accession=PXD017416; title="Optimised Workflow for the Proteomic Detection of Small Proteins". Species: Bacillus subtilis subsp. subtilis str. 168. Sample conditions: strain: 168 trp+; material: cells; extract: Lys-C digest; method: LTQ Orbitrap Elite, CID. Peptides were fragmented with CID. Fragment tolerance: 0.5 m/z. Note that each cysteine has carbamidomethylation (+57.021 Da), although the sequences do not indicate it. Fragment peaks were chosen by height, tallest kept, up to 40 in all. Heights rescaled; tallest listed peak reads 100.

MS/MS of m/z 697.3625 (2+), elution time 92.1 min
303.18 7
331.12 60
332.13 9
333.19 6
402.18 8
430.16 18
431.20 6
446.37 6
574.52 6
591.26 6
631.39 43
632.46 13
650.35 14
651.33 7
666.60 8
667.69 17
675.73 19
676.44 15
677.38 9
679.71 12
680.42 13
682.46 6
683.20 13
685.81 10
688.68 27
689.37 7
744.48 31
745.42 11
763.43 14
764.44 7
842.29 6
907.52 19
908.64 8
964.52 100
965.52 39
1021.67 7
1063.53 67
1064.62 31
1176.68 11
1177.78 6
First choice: CGIVGYIGQLDAK
Assignment confidence: confident
Modifications: only the fixed ones | Formula: C61H100N16O19S | Calculated mass: 1392.7071 Da | Precursor error: +2.4 ppm | Intensity explained: 77% | Source protein: Glutamine--fructose-6-phosphate aminotransferase [isomerizing] (glmS, P0CI73) | Taxon: Bacillus subtilis | Precursor neutral mass: 1392.710 Da | Order not shown by the fragments: C1-G2, D11-K13
Peak identities: 303.18 is a3; 331.12 is b3; 333.19 is y3; 402.18 is a4; 430.16 is b4; 431.20 is b4 iso1; 446.37 is y4; 574.52 is y5; 631.39 is y6; 632.46 is y6 iso1; 650.35 is b6; 651.33 is b6 iso1; 688.68 is parent-H2O++; 744.48 is y7; 763.43 is b7; 764.44 is b7 iso1; 907.52 is y8; 908.64 is y8 iso1; 964.52 is y9; 965.52 is y9 iso1; 1063.53 is y10; 1064.62 is y10 iso1; 1176.68 is y11; 1177.78 is y11 iso1